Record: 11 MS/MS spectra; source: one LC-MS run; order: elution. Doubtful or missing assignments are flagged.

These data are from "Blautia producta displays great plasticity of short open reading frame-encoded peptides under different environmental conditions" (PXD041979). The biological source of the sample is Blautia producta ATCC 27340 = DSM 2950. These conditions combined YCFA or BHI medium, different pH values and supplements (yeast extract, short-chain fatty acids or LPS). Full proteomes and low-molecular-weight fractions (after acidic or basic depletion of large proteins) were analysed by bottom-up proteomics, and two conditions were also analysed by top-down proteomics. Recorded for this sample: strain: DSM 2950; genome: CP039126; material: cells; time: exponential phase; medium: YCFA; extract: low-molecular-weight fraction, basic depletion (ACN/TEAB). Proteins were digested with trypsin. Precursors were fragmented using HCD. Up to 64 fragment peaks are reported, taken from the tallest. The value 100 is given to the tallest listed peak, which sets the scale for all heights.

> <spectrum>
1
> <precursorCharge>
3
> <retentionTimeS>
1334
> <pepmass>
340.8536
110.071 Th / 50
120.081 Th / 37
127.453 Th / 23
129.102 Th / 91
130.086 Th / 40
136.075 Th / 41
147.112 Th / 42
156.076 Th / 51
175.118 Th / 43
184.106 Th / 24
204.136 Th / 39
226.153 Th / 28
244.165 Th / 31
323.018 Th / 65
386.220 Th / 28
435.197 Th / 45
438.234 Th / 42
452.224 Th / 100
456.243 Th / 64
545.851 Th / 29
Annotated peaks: 175.118 [y1 +R], 452.224 [y3 +NY], 226.153 [b2 +KP], 456.243 [b4 +ET], 435.197 [y3-NH3], 438.234 [b4-H2O], 136.075 [immonium Y]
Best hit: KPETINYR (moderate, 80%)

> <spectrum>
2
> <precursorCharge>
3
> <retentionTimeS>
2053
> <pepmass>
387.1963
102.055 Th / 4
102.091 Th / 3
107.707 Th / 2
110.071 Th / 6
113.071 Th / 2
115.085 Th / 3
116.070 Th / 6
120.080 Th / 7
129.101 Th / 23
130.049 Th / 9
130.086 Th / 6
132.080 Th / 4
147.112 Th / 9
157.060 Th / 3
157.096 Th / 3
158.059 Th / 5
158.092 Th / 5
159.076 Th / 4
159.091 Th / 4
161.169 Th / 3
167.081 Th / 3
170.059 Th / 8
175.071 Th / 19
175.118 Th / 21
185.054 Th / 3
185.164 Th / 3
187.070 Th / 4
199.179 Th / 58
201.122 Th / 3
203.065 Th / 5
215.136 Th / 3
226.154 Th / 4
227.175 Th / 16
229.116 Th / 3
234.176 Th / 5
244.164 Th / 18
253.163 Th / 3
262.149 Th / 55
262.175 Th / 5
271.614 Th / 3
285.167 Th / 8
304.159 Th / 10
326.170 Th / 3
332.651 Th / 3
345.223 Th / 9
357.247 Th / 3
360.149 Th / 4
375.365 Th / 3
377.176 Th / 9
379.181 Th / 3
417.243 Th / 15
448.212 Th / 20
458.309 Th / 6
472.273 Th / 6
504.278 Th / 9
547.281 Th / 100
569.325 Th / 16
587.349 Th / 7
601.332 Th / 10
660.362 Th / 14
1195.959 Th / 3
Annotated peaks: 175.118 [y1 +R], 304.159 [y2 +E], 417.243 [y3 +I], 504.278 [y4 +S], 601.332 [y5 +P], 158.092 [b2++ +WK], 271.614 [b4-NH3++], 102.055 [immonium E], 159.091 [immonium W]
Best hit: WKEDPSIER (strong, 90%)
PTMs: none
Monoisotopic mass: 1158.5669 Da
Matched intensity: 13%
Probably co-isolated: IIVADSR (2+), giving 227.175 [b2], 262.149 [y2], 377.176 [y3], 448.212 [y4], 547.281 [y5], 660.362 [y6]

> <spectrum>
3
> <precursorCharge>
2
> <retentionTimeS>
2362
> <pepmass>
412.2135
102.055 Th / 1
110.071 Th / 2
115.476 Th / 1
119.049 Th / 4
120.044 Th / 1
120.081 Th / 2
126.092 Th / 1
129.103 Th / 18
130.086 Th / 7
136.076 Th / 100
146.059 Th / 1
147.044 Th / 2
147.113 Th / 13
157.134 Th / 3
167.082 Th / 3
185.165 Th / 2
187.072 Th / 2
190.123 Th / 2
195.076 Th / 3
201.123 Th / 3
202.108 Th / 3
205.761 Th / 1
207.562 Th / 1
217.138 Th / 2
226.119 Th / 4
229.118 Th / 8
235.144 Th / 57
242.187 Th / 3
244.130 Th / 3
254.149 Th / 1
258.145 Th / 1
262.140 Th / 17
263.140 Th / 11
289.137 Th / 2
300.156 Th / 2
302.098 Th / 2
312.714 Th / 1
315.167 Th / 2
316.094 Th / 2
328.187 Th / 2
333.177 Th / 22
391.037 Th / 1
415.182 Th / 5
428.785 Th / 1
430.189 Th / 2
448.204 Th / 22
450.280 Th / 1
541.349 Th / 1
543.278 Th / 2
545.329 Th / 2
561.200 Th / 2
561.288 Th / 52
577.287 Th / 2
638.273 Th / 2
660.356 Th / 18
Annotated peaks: 147.113 [y1 +K], 262.140 [y2 +D], 333.177 [y3 +A], 448.204 [y4 +D], 561.288 [y5 +I], 660.356 [y6 +V], 263.140 [b2 +YV], 129.103 [y1-H2O], 130.086 [y1-NH3], 244.130 [y2-H2O], 315.167 [y3-H2O], 430.189 [y4-H2O], 543.278 [y5-H2O], 235.144 [a2], 187.072 [int DA], 201.123 [int ID-CO], 229.118 [int ID], 300.156 [int IDA], 302.098 [int DAD], 328.187 [int VID], 415.182 [int IDAD], 136.076 [immonium Y]
Best hit: YVIDADK (very strong, 98%)
PTMs: none
Monoisotopic mass: 822.4123 Da
Matched intensity: 85%

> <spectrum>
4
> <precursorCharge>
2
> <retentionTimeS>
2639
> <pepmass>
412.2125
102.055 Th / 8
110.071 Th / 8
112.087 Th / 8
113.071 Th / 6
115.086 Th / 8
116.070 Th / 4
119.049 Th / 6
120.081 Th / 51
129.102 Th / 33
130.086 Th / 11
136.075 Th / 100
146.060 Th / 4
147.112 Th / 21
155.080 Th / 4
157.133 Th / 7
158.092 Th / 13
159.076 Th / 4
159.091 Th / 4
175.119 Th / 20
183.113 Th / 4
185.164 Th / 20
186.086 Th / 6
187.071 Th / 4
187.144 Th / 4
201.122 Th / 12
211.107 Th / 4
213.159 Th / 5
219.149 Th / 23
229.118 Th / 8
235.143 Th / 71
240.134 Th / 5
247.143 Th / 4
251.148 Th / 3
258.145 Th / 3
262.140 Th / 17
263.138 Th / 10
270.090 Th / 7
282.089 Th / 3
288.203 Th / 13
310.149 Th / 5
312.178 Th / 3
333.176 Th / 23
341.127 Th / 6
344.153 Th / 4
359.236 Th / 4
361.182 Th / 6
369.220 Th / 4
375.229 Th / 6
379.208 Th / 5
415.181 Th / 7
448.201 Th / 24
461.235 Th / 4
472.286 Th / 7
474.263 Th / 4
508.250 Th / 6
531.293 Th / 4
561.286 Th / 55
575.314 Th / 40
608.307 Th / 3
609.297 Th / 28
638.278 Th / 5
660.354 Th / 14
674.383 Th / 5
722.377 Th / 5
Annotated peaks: 147.112 [y1 +K], 262.140 [y2 +D], 333.176 [y3 +A], 448.201 [y4 +D], 561.286 [y5 +I], 660.354 [y6 +V], 263.138 [b2 +YV], 129.102 [y1-H2O], 130.086 [y1-NH3], 235.143 [a2], 159.076 [int DA-CO], 185.164 [int VI-CO], 187.071 [int DA], 201.122 [int ID-CO], 213.159 [int VI], 229.118 [int ID], 415.181 [int IDAD], 136.075 [immonium Y]
Best hit: YVIDADK (very strong, 98%)
PTMs: none
Monoisotopic mass: 822.4123 Da
Matched intensity: 53%

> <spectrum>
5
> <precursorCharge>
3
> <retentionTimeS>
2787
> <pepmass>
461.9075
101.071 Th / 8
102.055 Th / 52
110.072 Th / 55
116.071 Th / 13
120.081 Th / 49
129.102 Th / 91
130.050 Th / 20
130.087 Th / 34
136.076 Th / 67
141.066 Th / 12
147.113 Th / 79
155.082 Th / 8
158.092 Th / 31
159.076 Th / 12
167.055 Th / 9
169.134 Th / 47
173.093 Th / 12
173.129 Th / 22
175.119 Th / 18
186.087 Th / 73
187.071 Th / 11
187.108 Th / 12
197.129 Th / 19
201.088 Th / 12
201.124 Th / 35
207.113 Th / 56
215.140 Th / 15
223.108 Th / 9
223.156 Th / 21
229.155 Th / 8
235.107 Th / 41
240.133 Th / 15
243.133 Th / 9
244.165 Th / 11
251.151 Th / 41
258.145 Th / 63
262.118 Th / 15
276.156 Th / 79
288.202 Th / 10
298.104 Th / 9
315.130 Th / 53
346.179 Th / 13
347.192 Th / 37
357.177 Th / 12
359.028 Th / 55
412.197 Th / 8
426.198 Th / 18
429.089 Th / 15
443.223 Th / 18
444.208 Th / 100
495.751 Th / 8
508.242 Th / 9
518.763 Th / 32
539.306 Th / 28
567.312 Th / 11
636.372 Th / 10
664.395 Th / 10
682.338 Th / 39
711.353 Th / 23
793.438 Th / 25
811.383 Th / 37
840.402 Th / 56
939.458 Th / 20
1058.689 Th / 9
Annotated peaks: 175.119 [y1 +R], 288.202 [y2 +I], 539.306 [y4 +HN], 711.353 [y6 +GD], 840.402 [y7 +E], 939.458 [y8 +V], 518.763 [y9++ +P], 346.179 [y9+++], 235.107 [b2 +AY], 158.092 [y1-NH3], 207.113 [a2], 102.055 [immonium E], 110.072 [immonium H], 136.076 [immonium Y]
Best hit: AYIPVEGDHNIR (very strong, 98%)
PTMs: none
Monoisotopic mass: 1382.6943 Da
Matched intensity: 27%

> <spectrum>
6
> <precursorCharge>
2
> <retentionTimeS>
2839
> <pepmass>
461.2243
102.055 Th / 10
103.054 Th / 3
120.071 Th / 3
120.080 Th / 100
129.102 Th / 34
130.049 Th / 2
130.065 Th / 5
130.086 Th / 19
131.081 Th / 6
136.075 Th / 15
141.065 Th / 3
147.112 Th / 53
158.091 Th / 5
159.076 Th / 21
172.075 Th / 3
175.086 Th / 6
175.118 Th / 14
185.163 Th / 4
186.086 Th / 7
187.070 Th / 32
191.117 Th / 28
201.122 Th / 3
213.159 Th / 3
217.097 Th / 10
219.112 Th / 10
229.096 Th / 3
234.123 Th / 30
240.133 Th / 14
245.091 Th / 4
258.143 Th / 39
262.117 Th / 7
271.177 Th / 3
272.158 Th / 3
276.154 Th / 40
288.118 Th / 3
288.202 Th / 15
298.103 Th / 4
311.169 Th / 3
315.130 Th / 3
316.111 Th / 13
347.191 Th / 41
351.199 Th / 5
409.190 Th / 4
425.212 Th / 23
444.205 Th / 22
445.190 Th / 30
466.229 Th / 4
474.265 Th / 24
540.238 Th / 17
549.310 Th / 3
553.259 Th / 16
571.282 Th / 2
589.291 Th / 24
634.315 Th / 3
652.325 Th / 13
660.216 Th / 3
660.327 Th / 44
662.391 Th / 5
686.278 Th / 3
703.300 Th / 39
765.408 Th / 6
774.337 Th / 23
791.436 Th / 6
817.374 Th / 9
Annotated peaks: 175.118 [y1 +R], 288.202 [y2 +L], 474.265 [y4 +GE], 589.291 [y5 +D], 660.327 [y6 +A], 262.117 [b2 +NF], 158.091 [y1-NH3], 271.177 [y2-NH3], 571.282 [y5-H2O], 245.091 [b2-NH3], 234.123 [a2], 102.055 [immonium E], 120.080 [immonium F]
Best hit: NFADGELR (strong, 90%)
PTMs: none
Monoisotopic mass: 920.4352 Da
Matched intensity: 30%

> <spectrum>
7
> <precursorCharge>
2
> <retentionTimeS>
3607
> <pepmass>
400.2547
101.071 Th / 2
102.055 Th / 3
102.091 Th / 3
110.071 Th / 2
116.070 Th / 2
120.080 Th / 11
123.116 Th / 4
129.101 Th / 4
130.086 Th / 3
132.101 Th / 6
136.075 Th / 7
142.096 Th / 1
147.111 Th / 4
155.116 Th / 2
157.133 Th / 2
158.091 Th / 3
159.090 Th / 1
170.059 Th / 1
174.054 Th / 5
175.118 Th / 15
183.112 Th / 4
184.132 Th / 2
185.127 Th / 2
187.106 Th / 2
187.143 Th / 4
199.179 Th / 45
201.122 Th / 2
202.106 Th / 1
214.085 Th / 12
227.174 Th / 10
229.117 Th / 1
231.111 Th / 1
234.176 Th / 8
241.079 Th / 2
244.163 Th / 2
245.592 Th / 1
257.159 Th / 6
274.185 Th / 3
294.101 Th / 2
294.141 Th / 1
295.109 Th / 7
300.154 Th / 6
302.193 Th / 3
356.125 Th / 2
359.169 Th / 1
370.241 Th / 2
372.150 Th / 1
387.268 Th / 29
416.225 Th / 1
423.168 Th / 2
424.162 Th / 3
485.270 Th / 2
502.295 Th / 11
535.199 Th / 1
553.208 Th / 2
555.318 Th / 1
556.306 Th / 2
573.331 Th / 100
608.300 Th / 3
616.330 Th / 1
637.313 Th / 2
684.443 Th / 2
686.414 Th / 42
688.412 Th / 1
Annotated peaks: 175.118 [y1 +R], 274.185 [y2 +V], 387.268 [y3 +I], 502.295 [y4 +D], 573.331 [y5 +A], 686.414 [y6 +L], 227.174 [b2 +IL], 158.091 [y1-NH3], 257.159 [y2-NH3], 370.241 [y3-NH3], 485.270 [y4-NH3], 555.318 [y5-H2O], 556.306 [y5-NH3], 199.179 [a2], 157.133 [int LA-CO], 185.127 [int LA], 201.122 [int DI-CO], 229.117 [int DI], 300.154 [int LAD]
Best hit: ILADIVR (very strong, 98%)
PTMs: none
Monoisotopic mass: 798.4963 Da
Matched intensity: 67%

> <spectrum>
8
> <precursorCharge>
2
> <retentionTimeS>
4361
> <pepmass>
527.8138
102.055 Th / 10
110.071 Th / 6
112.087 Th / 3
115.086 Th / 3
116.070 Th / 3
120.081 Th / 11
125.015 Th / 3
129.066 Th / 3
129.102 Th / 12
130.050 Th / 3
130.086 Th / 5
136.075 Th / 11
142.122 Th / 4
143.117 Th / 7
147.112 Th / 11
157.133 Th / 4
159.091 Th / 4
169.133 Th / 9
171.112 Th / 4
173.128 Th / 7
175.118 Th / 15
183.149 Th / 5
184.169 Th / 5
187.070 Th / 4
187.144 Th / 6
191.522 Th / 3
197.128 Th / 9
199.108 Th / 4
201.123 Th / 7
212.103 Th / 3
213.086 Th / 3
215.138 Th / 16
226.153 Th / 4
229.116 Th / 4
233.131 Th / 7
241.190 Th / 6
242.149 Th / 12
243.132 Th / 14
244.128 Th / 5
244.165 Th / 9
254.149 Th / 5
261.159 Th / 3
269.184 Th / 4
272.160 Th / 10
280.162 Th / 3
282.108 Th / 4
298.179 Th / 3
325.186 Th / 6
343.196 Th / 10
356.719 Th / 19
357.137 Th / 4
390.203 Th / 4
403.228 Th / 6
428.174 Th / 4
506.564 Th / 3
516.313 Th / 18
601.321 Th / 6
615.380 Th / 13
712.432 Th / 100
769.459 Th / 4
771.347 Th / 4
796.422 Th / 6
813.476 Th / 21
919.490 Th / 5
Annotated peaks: 175.118 [y1 +R], 403.228 [y3 +LD], 516.313 [y4 +L], 615.380 [y5 +V], 712.432 [y6 +P], 356.719 [y6++], 813.476 [y7 +T], 129.066 [b2 +AG], 242.149 [b3 +I], 343.196 [b4 +T], 325.186 [b4-H2O], 143.117 [int GI-CO], 169.133 [int PV-CO], 171.112 [int GI], 187.144 [int IT-CO], 197.128 [int PV], 199.108 [int TP], 201.123 [int LD-CO], 215.138 [int IT], 229.116 [int LD], 254.149 [int GIT-H2O], 272.160 [int GIT], 112.087 [immonium R-NH3]
Best hit: AGITPVLLDR (strong, 90%)
PTMs: none
Monoisotopic mass: 1053.6182 Da
Matched intensity: 58%

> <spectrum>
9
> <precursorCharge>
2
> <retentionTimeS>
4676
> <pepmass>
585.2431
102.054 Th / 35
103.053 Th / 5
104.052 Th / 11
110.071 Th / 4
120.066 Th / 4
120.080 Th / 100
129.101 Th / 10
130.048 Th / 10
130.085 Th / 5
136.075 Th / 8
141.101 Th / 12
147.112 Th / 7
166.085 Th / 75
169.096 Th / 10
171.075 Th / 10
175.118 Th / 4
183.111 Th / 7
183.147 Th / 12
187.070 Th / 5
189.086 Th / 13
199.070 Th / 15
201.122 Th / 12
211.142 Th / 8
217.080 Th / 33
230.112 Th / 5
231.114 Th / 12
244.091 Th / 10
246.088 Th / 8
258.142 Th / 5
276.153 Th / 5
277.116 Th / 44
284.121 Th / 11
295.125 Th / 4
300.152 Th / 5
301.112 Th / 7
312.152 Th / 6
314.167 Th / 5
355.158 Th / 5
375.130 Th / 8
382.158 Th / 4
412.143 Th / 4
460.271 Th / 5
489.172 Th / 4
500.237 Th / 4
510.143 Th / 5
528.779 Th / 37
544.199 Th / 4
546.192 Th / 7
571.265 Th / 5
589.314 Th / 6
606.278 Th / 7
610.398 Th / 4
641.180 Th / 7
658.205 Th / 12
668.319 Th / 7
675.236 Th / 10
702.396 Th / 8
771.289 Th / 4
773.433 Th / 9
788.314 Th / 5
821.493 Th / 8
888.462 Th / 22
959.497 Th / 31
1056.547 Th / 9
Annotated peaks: 166.085 [y1 +F], 295.125 [y2 +E], 382.158 [y3 +S], 246.088 [b2 +MN], 375.130 [b3 +E], 489.172 [b4 +N], 546.192 [b5 +G], 675.236 [b6 +E], 788.314 [b7 +L], 277.116 [y2-H2O], 606.278 [y5-H2O], 658.205 [b6-NH3], 771.289 [b7-NH3], 300.152 [int GEL], 301.112 [int ENG], 102.054 [immonium E], 104.052 [immonium M], 120.080 [immonium F]
Best hit: MNENGELSEF (very strong, 98%)
PTMs: none
Monoisotopic mass: 1168.4707 Da
Matched intensity: 45%

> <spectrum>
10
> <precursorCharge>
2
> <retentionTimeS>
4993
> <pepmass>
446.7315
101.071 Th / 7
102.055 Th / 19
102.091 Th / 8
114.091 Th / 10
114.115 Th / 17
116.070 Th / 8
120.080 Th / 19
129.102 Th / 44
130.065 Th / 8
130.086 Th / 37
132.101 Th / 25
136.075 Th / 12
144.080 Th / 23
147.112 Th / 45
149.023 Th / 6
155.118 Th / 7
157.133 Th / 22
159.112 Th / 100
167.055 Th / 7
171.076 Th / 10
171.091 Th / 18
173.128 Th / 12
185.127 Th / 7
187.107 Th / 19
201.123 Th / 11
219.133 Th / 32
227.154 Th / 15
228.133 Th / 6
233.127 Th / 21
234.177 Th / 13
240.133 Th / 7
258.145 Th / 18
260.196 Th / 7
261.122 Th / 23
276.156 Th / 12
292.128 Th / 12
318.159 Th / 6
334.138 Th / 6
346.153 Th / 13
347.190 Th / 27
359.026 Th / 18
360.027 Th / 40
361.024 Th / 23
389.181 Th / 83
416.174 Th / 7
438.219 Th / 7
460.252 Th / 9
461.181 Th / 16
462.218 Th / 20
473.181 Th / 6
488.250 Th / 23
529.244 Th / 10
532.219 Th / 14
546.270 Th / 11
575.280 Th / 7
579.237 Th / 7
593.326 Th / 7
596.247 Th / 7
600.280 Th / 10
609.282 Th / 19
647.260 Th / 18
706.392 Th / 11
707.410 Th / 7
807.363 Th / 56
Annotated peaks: 147.112 [y1 +K], 276.156 [y2 +E], 347.190 [y3 +A], 261.122 [b2 +M[Oxidation]I], 546.270 [b4 +RE], 129.102 [y1-H2O], 130.086 [y1-NH3], 258.145 [y2-H2O], 529.244 [b4-NH3], 600.280 [b5-NH3], 438.219 [parent-NH3++], 102.055 [immonium E]
Best hit: M[Oxidation]IREAEK (weak, 50%)

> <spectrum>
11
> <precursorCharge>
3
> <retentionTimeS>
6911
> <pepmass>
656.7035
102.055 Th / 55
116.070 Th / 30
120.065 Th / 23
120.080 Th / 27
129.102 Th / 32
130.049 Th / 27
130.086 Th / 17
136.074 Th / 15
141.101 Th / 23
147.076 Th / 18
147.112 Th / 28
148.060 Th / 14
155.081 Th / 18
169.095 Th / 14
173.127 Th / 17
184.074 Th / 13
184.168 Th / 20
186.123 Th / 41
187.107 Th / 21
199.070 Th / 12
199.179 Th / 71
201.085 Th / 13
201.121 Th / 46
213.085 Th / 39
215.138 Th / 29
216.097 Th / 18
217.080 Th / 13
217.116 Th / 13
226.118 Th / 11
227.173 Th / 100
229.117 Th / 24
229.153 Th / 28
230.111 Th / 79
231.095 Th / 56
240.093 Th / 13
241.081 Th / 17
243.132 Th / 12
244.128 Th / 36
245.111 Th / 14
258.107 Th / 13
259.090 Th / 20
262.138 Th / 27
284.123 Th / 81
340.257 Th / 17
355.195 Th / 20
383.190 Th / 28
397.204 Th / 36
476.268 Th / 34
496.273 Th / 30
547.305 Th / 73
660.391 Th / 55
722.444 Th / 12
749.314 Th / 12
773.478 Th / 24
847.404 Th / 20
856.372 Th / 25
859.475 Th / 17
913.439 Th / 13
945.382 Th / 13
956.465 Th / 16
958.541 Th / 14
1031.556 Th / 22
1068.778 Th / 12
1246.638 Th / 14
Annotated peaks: 147.112 [y1 +K], 262.138 [y2 +D], 476.268 [y4 +TI], 547.305 [y5 +A], 660.391 [y6 +L], 773.478 [y7 +L], 1031.556 [y9 +EE], 1246.638 [y11 +SQ], 227.173 [b2 +IL], 340.257 [b3 +L], 722.444 [b7], 129.102 [y1-H2O], 130.086 [y1-NH3], 244.128 [y2-H2O], 245.111 [y2-NH3], 199.179 [a2], 284.123 [int PAD], 383.190 [int PADV], 397.204 [int LPAD], 102.055 [immonium E]
Best hit: ILLPADVSQEELLATIDK (very strong, 99%)
PTMs: none
Monoisotopic mass: 1967.0827 Da
Matched intensity: 45%